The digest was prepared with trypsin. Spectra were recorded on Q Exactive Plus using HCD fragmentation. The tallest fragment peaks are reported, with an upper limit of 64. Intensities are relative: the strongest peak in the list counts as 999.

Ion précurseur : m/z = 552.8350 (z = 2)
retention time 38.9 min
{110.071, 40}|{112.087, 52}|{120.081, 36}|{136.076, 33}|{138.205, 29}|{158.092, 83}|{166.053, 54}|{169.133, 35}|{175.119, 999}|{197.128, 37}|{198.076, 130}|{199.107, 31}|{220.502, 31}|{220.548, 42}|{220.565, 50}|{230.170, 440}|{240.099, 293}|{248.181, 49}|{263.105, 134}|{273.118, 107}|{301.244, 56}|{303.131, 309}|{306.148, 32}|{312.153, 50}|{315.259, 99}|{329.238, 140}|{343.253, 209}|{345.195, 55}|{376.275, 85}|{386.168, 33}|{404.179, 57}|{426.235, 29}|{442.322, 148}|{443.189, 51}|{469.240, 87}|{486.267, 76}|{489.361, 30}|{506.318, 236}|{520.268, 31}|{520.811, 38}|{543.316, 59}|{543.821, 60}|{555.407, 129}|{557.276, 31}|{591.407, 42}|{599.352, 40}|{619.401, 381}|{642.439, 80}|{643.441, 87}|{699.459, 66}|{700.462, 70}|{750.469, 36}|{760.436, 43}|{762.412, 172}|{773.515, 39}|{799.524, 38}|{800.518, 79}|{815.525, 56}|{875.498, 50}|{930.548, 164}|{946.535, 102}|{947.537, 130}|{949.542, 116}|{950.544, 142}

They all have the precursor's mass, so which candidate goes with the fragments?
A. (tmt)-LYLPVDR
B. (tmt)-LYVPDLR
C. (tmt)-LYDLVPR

It's A: (tmt)-LYLPVDR. The b and y ion matches total 9 for A, 6 for B and 6 for C.

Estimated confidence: 0.99
Fragment matches:
- y1, 175.119
- y4, 486.267
- y5, 599.352
- y6, 762.412
- b1, 343.253
- b2, 506.318
- b3, 619.401
- b5, 815.525
- b6, 930.548
- y1-17, 158.092
- y2-17, 273.118
- y4-17, 469.240
- a1, 315.259
- a3, 591.407
- internal-PV-28, 169.133
- internal-PV, 197.128
- internal-PVD, 312.153
- imm. R-17, 112.087
- imm. Y, 136.076
- intact tag, 230.170